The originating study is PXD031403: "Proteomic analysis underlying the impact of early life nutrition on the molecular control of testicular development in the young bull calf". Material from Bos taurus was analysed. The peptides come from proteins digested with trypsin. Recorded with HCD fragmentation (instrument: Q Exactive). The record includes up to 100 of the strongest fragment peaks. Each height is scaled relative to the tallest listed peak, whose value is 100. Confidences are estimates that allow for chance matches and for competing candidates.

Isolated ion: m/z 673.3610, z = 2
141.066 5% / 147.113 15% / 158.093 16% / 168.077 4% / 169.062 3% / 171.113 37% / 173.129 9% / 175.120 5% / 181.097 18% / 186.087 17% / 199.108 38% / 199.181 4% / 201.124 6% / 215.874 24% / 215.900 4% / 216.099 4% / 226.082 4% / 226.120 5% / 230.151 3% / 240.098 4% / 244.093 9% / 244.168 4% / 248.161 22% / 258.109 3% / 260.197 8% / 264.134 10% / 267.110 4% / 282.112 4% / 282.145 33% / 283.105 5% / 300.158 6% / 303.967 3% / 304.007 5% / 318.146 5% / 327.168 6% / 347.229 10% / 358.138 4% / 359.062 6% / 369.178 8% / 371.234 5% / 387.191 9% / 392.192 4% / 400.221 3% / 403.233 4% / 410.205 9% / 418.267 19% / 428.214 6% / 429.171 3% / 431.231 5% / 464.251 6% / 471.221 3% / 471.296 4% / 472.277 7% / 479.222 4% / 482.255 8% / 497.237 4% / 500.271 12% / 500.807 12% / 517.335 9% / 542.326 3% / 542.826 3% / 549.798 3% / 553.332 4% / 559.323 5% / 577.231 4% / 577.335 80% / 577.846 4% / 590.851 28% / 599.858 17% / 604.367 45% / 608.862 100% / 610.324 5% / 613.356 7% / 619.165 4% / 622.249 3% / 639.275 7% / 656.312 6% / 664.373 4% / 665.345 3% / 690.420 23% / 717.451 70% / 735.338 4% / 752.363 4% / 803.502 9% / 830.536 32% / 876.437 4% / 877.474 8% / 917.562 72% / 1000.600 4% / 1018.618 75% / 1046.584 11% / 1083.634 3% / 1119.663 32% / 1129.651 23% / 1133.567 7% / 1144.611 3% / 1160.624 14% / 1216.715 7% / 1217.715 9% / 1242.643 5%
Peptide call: NANENLLPGYLK [confident, 99%]
Elemental formula: C60H96N16O19 | Monoisotopic mass: 1344.7038 Da | Precursor mass error: +2.7 ppm | Matched intensity: 19% | Protein: Serine beta-lactamase-like protein LACTB, mitochondrial (LACTB, P83095) | Position in protein: 432-443 | Measured neutral mass: 1344.707 Da | Order not fixed by the main ion series: N1-A2, P8-Y10
Peak identities:
y1	147.113
y2	260.197
y5	577.335
y6	690.420
y7	803.502
y9	1046.584
y10	1160.624
b2	186.087
b4	429.171
b2-H2O	168.077
b2-NH3	169.062
b3-NH3	283.105
b6-NH3	639.275
b7-NH3	752.363
a2	158.093
internal-PGY	318.146
internal-NEN	358.138
internal-LPGY	431.231
internal-NENL	471.221